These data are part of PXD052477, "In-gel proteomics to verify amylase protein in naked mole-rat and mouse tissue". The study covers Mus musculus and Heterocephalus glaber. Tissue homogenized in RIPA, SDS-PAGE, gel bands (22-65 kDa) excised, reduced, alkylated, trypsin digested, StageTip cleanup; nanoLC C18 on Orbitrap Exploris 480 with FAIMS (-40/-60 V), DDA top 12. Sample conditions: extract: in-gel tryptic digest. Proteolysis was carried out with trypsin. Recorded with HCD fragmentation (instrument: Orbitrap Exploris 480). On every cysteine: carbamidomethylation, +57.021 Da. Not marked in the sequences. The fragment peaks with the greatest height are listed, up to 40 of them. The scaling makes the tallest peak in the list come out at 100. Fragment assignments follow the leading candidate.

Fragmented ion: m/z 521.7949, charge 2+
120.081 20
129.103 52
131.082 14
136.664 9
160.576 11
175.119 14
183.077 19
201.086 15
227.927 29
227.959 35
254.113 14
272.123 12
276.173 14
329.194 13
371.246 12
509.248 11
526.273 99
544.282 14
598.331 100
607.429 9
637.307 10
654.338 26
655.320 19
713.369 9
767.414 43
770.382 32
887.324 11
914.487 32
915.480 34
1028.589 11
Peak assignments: {"175.119": "y1", "526.273": "y5", "654.338": "y6", "767.414": "y7", "914.487": "y8", "276.173": "b2", "509.248": "y5-NH3", "637.307": "y6-NH3", "371.246": "b3-H2O", "120.081": "imm F"}
Shortlist:
  KFLQPGS(-h2o)QR (confidence 0.85)
Modified residues: dehydration on S7
Theoretical neutral mass: 1041.5720 Da
Precursor mass error: +3.1 ppm
Share of listed intensity explained: 38%